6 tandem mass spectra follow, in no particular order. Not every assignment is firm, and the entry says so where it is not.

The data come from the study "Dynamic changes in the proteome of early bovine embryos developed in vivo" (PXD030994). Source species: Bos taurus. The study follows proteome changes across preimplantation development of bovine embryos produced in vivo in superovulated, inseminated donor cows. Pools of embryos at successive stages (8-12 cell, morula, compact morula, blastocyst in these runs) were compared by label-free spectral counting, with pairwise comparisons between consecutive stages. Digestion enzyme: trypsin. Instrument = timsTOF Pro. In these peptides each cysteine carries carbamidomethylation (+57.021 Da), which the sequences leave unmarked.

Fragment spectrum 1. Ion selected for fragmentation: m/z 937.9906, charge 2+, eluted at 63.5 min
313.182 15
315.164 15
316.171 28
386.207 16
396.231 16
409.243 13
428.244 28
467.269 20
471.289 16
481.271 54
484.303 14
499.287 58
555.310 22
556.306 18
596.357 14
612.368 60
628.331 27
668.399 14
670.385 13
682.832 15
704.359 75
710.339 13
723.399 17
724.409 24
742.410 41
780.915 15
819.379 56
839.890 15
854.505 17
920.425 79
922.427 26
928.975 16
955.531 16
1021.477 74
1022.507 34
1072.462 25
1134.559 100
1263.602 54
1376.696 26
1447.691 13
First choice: SVQLAIEITTN[Deamidated]SQEAAAK
Confidence: probable
Other candidates: none
Chemical formula: C79H135N21O31
Precursor mass error: +1.8 ppm
Intensity explained: 64%
Bonds covered: 9 of 17
Protein match: Major vault protein (MVP, A0A3Q1MFD0)
Protein's organism: Bos taurus
Neutral mass: 1873.967 Da
Stretches of unproven order: S1-Q3, S12-K18
Fragment matches: {"y7": 704.359, "y8": 819.379, "y9": 920.425, "y10": 1021.477, "y11": 1134.559, "y12": 1263.602, "y13": 1376.696, "y15²⁺": 780.915, "b3": 315.164, "b4": 428.244, "b5": 499.287, "b6": 612.368, "b8": 854.505, "b9": 955.531, "b5-H2O": 481.271, "b7-H2O": 723.399, "a5": 471.289, "precursor-H2O²⁺": 928.975}

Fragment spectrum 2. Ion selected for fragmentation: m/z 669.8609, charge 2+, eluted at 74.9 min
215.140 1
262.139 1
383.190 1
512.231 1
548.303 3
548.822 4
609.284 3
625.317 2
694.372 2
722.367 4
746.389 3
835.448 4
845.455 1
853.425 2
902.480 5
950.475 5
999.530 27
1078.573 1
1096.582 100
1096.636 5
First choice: ELPPGVEELLN[Deamidated]K
Confidence: confident
Other candidates: none
Chemical formula: C60H99N13O21
Precursor mass error: -0.4 ppm
Intensity explained: 88%
Bonds covered: 7 of 11
Protein match: Major vault protein (MVP, Q3SYU9)
Protein's organism: Bos taurus
Neutral mass: 1337.707 Da
Stretches of unproven order: E1-L2, E8-L10, N11-K12
Fragment matches: {"y2": 262.139, "y6": 746.389, "y7": 845.455, "y8": 902.480, "y9": 999.530, "y10": 1096.582, "b7": 722.367, "y10-H2O": 1078.573, "a2": 215.140, "a7": 694.372, "int PGVE": 383.190, "int PGVEE": 512.231, "int PPGVEE": 609.284, "int PGVEEL": 625.317}

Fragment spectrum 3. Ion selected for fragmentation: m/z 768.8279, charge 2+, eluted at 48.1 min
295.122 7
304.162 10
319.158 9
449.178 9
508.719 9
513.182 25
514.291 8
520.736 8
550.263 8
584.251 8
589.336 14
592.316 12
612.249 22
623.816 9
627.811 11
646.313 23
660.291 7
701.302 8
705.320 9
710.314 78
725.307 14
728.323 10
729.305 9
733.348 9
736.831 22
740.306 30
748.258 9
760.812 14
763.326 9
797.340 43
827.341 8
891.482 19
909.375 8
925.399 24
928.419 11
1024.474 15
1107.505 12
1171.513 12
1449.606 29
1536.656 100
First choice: MAFM[Dioxidation]VQSPM[Oxidation]FDGK
Confidence: unlikely
Other candidates: M[Dioxidation]AFMVQSPM[Oxidation]FDGK (unlikely)
Neutral mass: 1535.641 Da
Fragment matches (top candidate): {"y3": 319.158, "y6": 710.314, "y7": 797.340, "y8": 925.399, "y9": 1024.474, "b4": 513.182, "b5": 612.249, "b6": 740.306, "b7": 827.341, "y6-CH4SO": 646.313, "y7-CH4SO": 733.348, "a5": 584.251, "precursor-CH4SO²⁺": 736.831}

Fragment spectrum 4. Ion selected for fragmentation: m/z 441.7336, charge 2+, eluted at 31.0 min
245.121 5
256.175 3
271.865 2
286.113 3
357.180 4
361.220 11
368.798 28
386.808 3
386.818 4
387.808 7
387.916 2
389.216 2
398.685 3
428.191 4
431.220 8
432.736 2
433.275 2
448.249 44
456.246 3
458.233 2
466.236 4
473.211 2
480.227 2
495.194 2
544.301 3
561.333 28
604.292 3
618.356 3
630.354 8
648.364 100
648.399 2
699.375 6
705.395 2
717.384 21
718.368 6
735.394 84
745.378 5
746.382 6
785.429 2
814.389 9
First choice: FSSISVSR
Confidence: confident
Other candidates: none
Chemical formula: C38H63N11O13
Precursor mass error: -9.1 ppm
Intensity explained: 72%
Bonds covered: 5 of 7
Protein match: Keratin, type II cytoskeletal 6B (KRT6B, P04259)
Protein's organism: Homo sapiens
Neutral mass: 881.453 Da
Stretches of unproven order: V6-R8
Fragment matches: {"y3": 361.220, "y4": 448.249, "y5": 561.333, "y6": 648.364, "y7": 735.394, "y2-NH3": 245.121, "y4-NH3": 431.220, "y5-NH3": 544.301, "y6-H2O": 630.354, "y7-H2O": 717.384, "y7-NH3": 718.368}

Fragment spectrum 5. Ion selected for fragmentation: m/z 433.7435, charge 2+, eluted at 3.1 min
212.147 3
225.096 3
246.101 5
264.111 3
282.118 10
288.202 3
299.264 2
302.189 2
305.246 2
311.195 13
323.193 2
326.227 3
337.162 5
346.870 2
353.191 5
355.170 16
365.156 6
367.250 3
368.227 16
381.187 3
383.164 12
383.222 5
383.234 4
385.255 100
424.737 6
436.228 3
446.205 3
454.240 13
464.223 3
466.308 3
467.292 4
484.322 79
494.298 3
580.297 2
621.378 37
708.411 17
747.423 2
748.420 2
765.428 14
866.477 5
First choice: TGSHVPLR
Confidence: confident
Other candidates: none
Chemical formula: C37H63N13O11
Precursor mass error: -5.2 ppm
Intensity explained: 84%
Bonds covered: 6 of 7
Protein match: Zona pellucida sperm-binding protein 3 (ZP3, P48830)
Protein's organism: Bos taurus
Neutral mass: 865.472 Da
Stretches of unproven order: L7-R8
Fragment matches: {"y2": 288.202, "y3": 385.255, "y4": 484.322, "y5": 621.378, "y5²⁺": 311.195, "y6": 708.411, "y7": 765.428, "y7²⁺": 383.222, "b4": 383.164, "y3-NH3": 368.227, "y4-H2O": 466.308, "y4-NH3": 467.292, "y7-H2O": 747.423, "y7-NH3": 748.420, "b4-H2O": 365.156, "b5-H2O": 464.223, "a4": 355.170, "precursor-H2O²⁺": 424.737, "precursor": 866.477, "int SH": 225.096, "int GSH": 282.118, "int GSHV": 381.187}

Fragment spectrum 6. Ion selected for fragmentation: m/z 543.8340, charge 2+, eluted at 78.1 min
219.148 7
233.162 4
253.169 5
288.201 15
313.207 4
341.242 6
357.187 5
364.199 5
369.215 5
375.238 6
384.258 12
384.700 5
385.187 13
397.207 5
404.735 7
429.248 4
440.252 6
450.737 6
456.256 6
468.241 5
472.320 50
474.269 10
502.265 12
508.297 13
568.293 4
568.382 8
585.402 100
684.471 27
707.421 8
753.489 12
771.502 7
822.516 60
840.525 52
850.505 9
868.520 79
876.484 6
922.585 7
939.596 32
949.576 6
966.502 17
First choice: FVS[Dehydrated]SVIALLR
Confidence: likely
Other candidates: FVSS[Dehydrated]VIALLR (unlikely)
Neutral mass: 1085.653 Da
Fragment matches (top candidate): {"y2": 288.201, "y4": 472.320, "y5": 585.402, "y6": 684.471, "y7": 771.502, "y8": 840.525, "y9": 939.596, "b5": 502.265, "y3-NH3": 384.258, "y5-NH3": 568.382, "y7-H2O": 753.489, "y8-H2O": 822.516, "b4-H2O": 385.187, "a2": 219.148, "a5": 474.269}